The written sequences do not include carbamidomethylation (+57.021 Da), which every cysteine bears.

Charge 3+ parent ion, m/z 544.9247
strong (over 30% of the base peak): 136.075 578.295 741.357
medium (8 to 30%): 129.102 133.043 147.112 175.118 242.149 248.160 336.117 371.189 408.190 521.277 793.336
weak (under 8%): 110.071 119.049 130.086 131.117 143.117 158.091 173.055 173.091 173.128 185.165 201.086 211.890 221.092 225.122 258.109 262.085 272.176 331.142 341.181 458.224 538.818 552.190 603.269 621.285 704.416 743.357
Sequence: IQESYGDVYGICTK (99%)
Modifications: only the fixed ones | Formula: C71H109N17O25S | Calculated mass: 1631.7501 Da | Error: +1.3 ppm | Bond coverage: 11 of 13 | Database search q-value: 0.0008 | Precursor neutral mass: 1631.752 Da
Peak identities: 136.075 = immonium Y, 578.295 = y5, 741.357 = y6, 408.190 = y3, 242.149 = b2, 129.102 = y1-H2O, 248.160 = y2, 371.189 = b3, 793.336 = b7, 521.277 = y4, 147.112 = y1, 336.117 = YGD internal, 133.043 = immonium C(cam), 258.109 = QE internal, 458.224 = b4, 221.092 = YG internal, 331.142 = GIC internal, 173.055 = GD internal, 262.085 = CT internal, 225.122 = b2-NH3, 621.285 = b5, 130.086 = y1-NH3

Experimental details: Species listed for the study: Mus musculus and Rattus norvegicus. The sample: material: brain membrane fraction; treatment: none (input membranes); method: Q Exactive HF-X, HCD top25. The proteins had been digested by trypsin. MS2 fragmentation method: HCD.